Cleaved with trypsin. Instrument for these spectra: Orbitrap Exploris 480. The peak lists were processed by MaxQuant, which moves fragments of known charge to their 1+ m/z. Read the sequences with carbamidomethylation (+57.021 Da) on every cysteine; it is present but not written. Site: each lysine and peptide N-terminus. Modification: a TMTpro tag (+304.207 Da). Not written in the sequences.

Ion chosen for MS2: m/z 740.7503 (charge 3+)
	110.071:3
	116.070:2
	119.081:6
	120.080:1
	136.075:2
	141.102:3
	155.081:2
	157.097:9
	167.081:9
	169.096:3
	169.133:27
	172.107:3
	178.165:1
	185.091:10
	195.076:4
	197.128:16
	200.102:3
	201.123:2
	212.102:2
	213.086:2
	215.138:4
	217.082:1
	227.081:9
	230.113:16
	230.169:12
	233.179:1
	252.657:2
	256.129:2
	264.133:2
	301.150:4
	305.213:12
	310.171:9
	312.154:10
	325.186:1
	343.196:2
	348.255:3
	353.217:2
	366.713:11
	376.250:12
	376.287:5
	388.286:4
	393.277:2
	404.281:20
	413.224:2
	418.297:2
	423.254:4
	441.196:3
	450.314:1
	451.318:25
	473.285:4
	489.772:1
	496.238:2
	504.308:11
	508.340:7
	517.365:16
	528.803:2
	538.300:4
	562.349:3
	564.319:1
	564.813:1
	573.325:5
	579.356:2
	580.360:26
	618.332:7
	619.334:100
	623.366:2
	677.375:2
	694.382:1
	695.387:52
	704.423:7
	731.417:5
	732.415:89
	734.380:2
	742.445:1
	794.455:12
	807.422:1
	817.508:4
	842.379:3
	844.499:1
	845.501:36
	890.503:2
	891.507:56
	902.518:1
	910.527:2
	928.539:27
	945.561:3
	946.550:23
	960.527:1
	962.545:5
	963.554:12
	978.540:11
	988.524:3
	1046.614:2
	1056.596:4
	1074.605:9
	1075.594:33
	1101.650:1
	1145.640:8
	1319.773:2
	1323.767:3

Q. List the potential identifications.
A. AQDLLTQAPSPVDEK - confident

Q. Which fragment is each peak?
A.
m/z 141.102: int(AP-CO)
m/z 157.097: int(PS-CO)
m/z 167.081: int(PS-H2O)
m/z 169.096: int(AP)
m/z 169.133: int(PV-CO)
m/z 172.107: int(QA-CO)
m/z 185.091: int(PS)
m/z 197.128: int(PV)
m/z 200.102: int(QA)
m/z 212.102: int(TQ-H2O)
m/z 215.138: int(LT)
m/z 230.113: int(TQ)
m/z 256.129: int(APS)
m/z 301.150: int(TQA)
m/z 305.213: whole tag
m/z 312.154: int(PVD)
m/z 325.186: int(LTQ-H2O)
m/z 343.196: int(LTQ)
m/z 348.255: a1
m/z 376.250: b1
m/z 441.196: int(PVDE)
m/z 451.318: y1
m/z 489.772: y6(2+)
m/z 496.238: int(PSPVD)
m/z 504.308: b2
m/z 538.300: y7(2+)
m/z 562.349: y2-H2O
m/z 564.813: y8-H2O(2+)
m/z 580.360: y2
m/z 619.334: b3
m/z 677.375: y3-H2O
m/z 695.387: y3
m/z 704.423: a4
m/z 732.415: b4
m/z 794.455: y4
m/z 817.508: a5
m/z 845.501: b5
m/z 891.507: y5
m/z 928.539: b6-H2O
m/z 946.550: b6
m/z 960.527: y6-H2O
m/z 978.540: y6
m/z 1046.614: a7
m/z 1056.596: b7-H2O
m/z 1074.605: b7
m/z 1075.594: y7
m/z 1145.640: b8

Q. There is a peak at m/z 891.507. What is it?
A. m/z 891.507 represents y5, namely the last 5 residues (PVDEK), charge 1+.

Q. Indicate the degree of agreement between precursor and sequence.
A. The calculated m/z is 740.7504, so the error is -0.2 ppm.

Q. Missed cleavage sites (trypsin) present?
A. No, none.

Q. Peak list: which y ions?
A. y1, y2, y3, y4, y5, y6 and y7.